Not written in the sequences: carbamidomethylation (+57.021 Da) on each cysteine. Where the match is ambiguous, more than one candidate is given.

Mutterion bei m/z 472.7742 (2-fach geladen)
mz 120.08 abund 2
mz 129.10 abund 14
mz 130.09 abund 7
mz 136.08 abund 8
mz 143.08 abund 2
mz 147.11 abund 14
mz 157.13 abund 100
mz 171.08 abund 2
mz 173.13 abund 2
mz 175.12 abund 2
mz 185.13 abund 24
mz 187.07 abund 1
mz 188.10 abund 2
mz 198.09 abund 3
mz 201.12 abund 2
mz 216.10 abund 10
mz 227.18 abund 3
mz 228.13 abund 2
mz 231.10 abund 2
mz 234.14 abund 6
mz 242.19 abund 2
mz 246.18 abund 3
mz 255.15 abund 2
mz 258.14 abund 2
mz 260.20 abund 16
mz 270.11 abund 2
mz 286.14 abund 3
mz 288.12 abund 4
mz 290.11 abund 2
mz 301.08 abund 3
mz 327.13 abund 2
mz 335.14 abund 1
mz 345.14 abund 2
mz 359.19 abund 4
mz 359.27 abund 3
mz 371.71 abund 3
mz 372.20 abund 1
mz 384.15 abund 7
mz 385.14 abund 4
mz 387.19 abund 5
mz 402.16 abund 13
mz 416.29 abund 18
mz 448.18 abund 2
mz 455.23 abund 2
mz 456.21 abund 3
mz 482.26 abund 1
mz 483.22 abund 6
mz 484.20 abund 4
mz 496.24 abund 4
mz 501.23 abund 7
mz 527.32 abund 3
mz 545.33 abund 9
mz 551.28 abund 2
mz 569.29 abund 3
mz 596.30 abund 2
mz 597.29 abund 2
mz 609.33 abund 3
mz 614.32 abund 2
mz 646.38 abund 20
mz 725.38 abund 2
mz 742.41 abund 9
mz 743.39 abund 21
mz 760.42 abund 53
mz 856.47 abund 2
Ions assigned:
147.11	y1 +K
260.20	y2 +L
359.27	y3 +V
416.29	y4 +G
545.33	y5 +E
646.38	y6 +T
760.42	y7 +N
185.13	b2 +AL
129.10	y1-H2O
130.09	y1-NH3
242.19	y2-H2O
527.32	y5-H2O
742.41	y7-H2O
743.39	y7-NH3
371.71	y7-H2O++
372.20	y7-NH3++
856.47	y8-NH3
157.13	a2
187.07	EG internal
188.10	NT-CO internal
198.09	NT-H2O internal
216.10	NT internal
228.13	LN internal
231.10	TE internal
270.11	TEG-H2O internal
286.14	EGV internal
288.12	TEG internal
327.13	NTE-H2O internal
345.14	NTE internal
387.19	TEGV internal
402.16	NTEG internal
Sequence: ALNTEGVLK
Conf.: 0.99
Mods: none
Monoisotopic mass: 943.5338 Da
Mass error: +0.0 ppm
Explained intensity: 79%
Order not shown by the fragments: A1-L2

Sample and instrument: Enzymatic digestion was performed using trypsin. MS/MS acquired on Q Exactive.